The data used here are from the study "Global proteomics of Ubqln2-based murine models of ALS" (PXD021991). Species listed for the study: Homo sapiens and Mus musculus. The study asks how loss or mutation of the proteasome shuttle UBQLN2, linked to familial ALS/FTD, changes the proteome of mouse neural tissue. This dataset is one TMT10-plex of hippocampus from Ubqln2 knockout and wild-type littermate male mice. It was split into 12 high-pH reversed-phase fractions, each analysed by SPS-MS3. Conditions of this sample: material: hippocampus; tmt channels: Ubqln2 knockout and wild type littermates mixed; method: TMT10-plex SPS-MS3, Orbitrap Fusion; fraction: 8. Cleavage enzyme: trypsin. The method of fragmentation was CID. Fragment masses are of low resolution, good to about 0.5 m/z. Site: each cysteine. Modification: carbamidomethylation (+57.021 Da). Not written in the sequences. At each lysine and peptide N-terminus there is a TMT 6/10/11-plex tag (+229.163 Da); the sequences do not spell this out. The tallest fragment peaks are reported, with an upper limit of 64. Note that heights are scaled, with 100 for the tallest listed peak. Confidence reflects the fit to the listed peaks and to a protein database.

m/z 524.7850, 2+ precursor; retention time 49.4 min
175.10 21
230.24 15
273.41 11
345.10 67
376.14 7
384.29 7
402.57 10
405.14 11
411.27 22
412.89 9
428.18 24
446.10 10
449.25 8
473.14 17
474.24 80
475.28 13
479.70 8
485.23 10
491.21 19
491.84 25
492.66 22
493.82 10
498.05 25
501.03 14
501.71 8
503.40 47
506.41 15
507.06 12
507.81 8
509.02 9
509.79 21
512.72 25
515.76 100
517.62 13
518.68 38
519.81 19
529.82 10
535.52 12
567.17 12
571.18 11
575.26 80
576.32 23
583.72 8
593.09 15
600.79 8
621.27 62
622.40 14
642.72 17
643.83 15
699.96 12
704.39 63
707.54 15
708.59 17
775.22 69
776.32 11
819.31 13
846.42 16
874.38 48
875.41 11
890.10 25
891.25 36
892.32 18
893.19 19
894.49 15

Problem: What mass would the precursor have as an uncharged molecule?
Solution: 1047.555 Da; that is (m/z − 1.00728) times 2.

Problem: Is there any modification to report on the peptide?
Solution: No, none to report.

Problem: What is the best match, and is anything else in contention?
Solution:
  DEFPGVR (prob. 95%)

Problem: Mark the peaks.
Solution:
y1 +R: 175.10
y4 +PGV: 428.18
y5 +F: 575.26
y6 +E: 704.39
b1 +D: 345.10
b2 +E: 474.24
b3 +F: 621.27
b5 +PG: 775.22
b6 +V: 874.38
a2: 446.10
precursor-H2O++: 515.76
b2 isotope: 475.28
y5 isotope: 576.32
b3 isotope: 622.40
b5 isotope: 776.32
b6 isotope: 875.41

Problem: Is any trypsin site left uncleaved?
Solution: No.